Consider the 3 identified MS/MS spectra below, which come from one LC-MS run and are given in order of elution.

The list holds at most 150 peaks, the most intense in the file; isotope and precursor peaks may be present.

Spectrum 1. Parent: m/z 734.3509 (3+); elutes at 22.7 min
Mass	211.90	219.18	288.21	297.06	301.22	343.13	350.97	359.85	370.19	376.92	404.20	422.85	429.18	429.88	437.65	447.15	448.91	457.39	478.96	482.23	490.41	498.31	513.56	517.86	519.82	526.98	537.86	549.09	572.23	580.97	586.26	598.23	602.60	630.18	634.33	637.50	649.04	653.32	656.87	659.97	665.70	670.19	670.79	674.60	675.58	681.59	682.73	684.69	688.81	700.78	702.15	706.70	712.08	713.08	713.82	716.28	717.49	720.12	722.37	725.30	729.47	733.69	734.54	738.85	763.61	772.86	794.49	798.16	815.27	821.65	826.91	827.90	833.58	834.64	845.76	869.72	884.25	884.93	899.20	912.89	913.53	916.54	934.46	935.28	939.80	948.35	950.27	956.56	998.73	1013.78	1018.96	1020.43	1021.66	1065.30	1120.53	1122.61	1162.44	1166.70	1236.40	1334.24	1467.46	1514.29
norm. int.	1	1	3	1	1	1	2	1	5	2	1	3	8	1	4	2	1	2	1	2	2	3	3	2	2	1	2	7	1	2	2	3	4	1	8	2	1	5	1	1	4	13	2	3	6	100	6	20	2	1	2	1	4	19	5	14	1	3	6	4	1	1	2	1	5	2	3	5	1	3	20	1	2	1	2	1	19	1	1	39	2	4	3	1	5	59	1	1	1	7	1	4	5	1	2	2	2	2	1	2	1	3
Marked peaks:
m/z 684.69: y_13²⁺
m/z 826.91: y_16²⁺
m/z 884.25: y_17²⁺
m/z 912.89: y_18²⁺
m/z 948.35: y_19²⁺
m/z 681.59: y_20³⁺
m/z 549.09: b_6
m/z 288.21: b_3-H2O
m/z 716.28: b_8-H2O
Top hit: SAM[Oxidation]AGDGQVTM[Oxidation]GESVIMKGTAK (0.85); alternatively SAM[Oxidation]AGDGQVTMGESVIM[Oxidation]KGTAK (0.15)
Same sequence; the site is what is uncertain.
Precursor mass error: +6.1 ppm | Species: Trichococcus patagoniensis | Observed mass: 2200.031 Da

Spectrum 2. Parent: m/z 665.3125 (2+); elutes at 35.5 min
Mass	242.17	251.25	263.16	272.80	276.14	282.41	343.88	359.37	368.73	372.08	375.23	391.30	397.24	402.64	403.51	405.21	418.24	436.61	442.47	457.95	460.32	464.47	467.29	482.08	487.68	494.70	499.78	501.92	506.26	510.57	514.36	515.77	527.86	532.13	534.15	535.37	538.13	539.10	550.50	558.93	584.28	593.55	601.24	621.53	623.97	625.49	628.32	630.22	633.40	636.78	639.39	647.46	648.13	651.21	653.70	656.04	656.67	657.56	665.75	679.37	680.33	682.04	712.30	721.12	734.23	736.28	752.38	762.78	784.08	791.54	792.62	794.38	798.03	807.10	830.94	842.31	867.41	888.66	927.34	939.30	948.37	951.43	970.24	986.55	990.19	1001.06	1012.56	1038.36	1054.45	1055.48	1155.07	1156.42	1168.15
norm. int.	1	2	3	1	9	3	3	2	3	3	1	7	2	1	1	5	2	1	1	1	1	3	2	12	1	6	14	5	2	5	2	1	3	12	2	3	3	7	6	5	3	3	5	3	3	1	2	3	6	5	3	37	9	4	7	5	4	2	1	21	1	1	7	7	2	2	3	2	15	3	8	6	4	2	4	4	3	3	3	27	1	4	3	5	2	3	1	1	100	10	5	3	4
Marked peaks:
m/z 532.13: y_4
m/z 679.37: y_5
m/z 792.62: y_6
m/z 939.30: y_7
m/z 1054.45: y_8
m/z 276.14: b_2
m/z 391.30: b_3
m/z 538.13: b_4
m/z 651.21: b_5
m/z 927.34: b_7
m/z 633.40: b_5-H2O
m/z 680.33: y_5 iso1
m/z 1055.48: y_8 iso1
Top hit: FQDFLM[Oxidation]EEVR (0.99)
Precursor mass error: +2.5 ppm | Species: Trichococcus patagoniensis | Observed mass: 1328.610 Da

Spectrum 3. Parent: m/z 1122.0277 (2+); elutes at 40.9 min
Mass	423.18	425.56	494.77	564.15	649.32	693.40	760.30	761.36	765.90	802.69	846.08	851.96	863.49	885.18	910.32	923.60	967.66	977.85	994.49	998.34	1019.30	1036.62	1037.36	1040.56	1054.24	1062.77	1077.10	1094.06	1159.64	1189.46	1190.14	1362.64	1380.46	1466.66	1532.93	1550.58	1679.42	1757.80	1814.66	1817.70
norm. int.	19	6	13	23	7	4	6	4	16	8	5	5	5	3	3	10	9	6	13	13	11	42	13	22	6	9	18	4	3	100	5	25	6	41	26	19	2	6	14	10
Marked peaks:
m/z 564.15: y_4
m/z 693.40: y_5
m/z 1189.46: y_10
m/z 1466.66: y_12
m/z 1757.80: y_14
m/z 1814.66: y_15
m/z 649.32: b_7
m/z 1054.24: b_10
m/z 1380.46: b_13
m/z 1550.58: b_15
m/z 1679.42: b_16
m/z 760.30: b_8-NH3
m/z 1037.36: b_10-NH3
m/z 1362.64: b_13-H2O
m/z 761.36: b_8-NH3 iso1
Top hit: GSNAVGYQNYPDNGLEEFIR (0.90)
Precursor mass error: +5.2 ppm | Species: Trichococcus patagoniensis | Observed mass: 2242.041 Da

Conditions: The material is from Trichococcus patagoniensis. Sample conditions: strain: DSM 18806T; material: cells; treatment: growth at 30 °C; extract: French press lysate, in-gel tryptic digest; fraction: gel slice d. Cleaved with trypsin. Fragmentation was carried out by CID, with LTQ Orbitrap as the instrument. Low-resolution MS/MS; allow 0.5 m/z on fragment masses.